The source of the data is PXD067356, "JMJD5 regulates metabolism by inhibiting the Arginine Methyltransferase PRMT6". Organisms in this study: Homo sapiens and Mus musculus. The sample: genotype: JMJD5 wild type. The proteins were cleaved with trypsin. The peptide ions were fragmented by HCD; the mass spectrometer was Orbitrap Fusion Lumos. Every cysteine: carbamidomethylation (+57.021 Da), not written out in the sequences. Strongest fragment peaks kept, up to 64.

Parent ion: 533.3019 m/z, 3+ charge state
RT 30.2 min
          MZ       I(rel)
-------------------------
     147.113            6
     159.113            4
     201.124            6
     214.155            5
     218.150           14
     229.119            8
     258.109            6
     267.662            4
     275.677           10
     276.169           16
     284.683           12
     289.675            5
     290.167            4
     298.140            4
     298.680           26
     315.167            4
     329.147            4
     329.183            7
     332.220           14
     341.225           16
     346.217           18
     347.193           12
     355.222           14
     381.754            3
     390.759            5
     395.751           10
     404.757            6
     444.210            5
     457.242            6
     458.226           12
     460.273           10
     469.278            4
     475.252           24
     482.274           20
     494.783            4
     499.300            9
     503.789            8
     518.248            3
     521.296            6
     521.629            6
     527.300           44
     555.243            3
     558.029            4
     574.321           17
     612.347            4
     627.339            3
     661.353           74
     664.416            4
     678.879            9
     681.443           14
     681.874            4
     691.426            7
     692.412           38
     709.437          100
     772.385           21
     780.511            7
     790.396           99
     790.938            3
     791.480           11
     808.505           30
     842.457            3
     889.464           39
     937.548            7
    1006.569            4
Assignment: QIRTPLVESVQEAK (almost certain, 99%)
Mods: none; Molecular formula: C69H120N20O23; Error: +0.2 ppm; Intensity explained: 86%; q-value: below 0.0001; Source protein: DNA annealing helicase and endonuclease ZRANB3 (ZRANB3, Q5FWF4); Protein positions: 599-612; Taxon: Homo sapiens
Interpreted peaks:
147.113,y1
218.150,y2
347.193,y3
475.252,y4
574.321,y5
661.353,y6
790.396,y7
889.464,y8
678.879,y12++
499.300,b4
298.680,b5++
709.437,b6
355.222,b6++
808.505,b7
404.757,b7++
937.548,b8
469.278,b8++
201.124,y2-NH3
329.183,y3-H2O
457.242,y4-H2O
458.226,y4-NH3
772.385,y7-H2O
482.274,b4-NH3
289.675,b5-H2O++
290.167,b5-NH3++
691.426,b6-H2O
692.412,b6-NH3
346.217,b6-H2O++
791.480,b7-NH3
395.751,b7-H2O++
460.273,b8-H2O++
1006.569,b9-H2O
503.789,b9-H2O++
681.874,b12-H2O++
214.155,a2
681.443,a6
780.511,a7
527.300,parent-H2O+++
229.119,VE internal
258.109,QE internal
315.167,SVQ internal
329.147,QEA internal
444.210,ESVQ internal